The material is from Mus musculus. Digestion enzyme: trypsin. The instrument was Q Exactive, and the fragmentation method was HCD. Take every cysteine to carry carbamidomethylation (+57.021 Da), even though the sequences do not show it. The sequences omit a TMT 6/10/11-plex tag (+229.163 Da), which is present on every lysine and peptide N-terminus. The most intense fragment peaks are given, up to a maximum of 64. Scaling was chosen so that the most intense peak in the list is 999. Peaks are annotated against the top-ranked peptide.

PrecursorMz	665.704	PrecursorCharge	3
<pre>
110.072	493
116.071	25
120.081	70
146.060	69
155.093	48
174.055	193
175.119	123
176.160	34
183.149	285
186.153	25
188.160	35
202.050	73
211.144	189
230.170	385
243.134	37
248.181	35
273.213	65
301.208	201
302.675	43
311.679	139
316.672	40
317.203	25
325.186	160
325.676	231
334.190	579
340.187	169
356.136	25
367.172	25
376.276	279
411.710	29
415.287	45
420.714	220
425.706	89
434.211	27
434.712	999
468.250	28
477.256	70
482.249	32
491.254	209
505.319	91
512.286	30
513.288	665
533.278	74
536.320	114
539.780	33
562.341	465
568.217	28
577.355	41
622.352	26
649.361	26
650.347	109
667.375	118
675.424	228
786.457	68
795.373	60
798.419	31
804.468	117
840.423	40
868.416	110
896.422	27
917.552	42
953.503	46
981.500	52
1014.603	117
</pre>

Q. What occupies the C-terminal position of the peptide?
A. Lysine [K].

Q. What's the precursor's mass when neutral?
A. 1994.090 Da, the result of (m/z minus 1.00728) times 3.

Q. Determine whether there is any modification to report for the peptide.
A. Yes, this peptide has dioxidation on W5.

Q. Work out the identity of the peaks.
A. 434.712 b5²⁺; 513.288 b3; 110.072 immonium H; 562.341 y3; 230.170 whole tag; 183.149 int(LP-CO); 376.276 y1; 325.676 b4²⁺; 675.424 y4; 491.254 b6²⁺; 301.208 b1; 211.144 int(LP); 340.187 int(PLE); 1014.603 y7; 804.468 y5; 868.416 b5; 650.347 b4; 505.319 y2; 425.706 b5-H2O²⁺; 786.457 y5-H2O; 273.213 a1; 981.500 b6; 953.503 a6; 917.552 y6; 840.423 a5; 316.672 b4-H2O²⁺; 243.134 int(LE); 539.780 b7²⁺; 482.249 b6-H2O²⁺; 568.217 int(PDHW(diox)); 622.352 a4; 356.136 int(HW(diox))

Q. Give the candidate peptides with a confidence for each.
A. APDHW(diox)LPLEIGEK [strong]

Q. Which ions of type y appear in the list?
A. y1, y2, y3, y4, y5, y6 and y7.

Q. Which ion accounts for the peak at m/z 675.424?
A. The ion y4 gives the peak at m/z 675.424; it corresponds to the last 4 residues (IGEK), charge 1+.

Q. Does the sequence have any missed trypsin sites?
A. There are none.